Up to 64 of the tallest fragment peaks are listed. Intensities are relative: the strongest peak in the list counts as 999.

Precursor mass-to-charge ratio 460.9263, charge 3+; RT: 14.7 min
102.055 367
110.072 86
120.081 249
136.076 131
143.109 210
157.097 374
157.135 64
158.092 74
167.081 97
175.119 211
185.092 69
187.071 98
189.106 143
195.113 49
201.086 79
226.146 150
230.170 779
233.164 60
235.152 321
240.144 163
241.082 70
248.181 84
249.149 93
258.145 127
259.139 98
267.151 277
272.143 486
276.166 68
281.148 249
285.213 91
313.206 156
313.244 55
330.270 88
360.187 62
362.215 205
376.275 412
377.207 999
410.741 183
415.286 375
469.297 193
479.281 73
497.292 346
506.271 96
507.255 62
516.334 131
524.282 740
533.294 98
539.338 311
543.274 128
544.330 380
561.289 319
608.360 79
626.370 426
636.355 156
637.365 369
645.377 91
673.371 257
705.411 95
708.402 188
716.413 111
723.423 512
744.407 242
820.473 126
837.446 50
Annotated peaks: 376.275 (y1), 539.338 (y2), 626.370 (y3), 723.423 (y4), 362.215 (y4(2+)), 820.473 (y5), 410.741 (y5(2+)), 377.207 (b1), 561.289 (b3), 608.360 (y3-18), 705.411 (y4-18), 497.292 (b3-64), 543.274 (b3-18), 533.294 (a3), 136.076 (immonium Y), 230.170 (whole tag)
Top hit: (tmt)-M(ox)PSPPSYK(tmt), probability 99%
PTMs: a TMT 6/10/11-plex tag on the N-terminus, oxidation on M1 and a TMT 6/10/11-plex tag on K8 | Formula: C57[13C]8H103N11[15N]2O17S | Error: +3.3 ppm

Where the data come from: Source species: Gallus gallus. Digested with trypsin. The spectra come from Q Exactive Plus, and fragmentation was by HCD.